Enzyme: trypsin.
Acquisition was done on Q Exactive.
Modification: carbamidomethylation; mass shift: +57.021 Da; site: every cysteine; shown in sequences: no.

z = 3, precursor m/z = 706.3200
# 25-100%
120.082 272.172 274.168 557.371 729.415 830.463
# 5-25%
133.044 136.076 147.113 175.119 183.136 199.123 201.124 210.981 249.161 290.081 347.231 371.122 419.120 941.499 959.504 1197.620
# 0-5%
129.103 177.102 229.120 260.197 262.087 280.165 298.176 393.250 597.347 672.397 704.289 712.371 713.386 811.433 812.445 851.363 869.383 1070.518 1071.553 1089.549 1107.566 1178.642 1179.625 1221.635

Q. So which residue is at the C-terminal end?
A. Residue: lysine (K).

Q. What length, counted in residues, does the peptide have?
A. The peptide is 19 residues long.

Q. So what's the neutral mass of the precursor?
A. 2115.938 Da = 3 × (m/z − 1.00728).

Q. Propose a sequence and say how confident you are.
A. LDDGTYGFCEETGDPISLK
Chance of being right: 99%
Could also be: none in contention

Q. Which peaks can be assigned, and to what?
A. Imm-F (120.08), y1-H2O (129.10), Imm-C(cam) (133.04), Imm-Y (136.08), y1 (147.11), a2 (201.12), b2 (229.12), y2 (260.20), internal-CE-CO (262.09), internal-PIS-H2O (280.17), internal-CE (290.08), internal-PIS (298.18), y3 (347.23), y5 (557.37), y6 (672.40), b7-H2O (704.29), y7 (729.42), y8-H2O (812.45), y8 (830.46), b8-H2O (851.36), b8 (869.38), y9-H2O (941.50), y9 (959.50)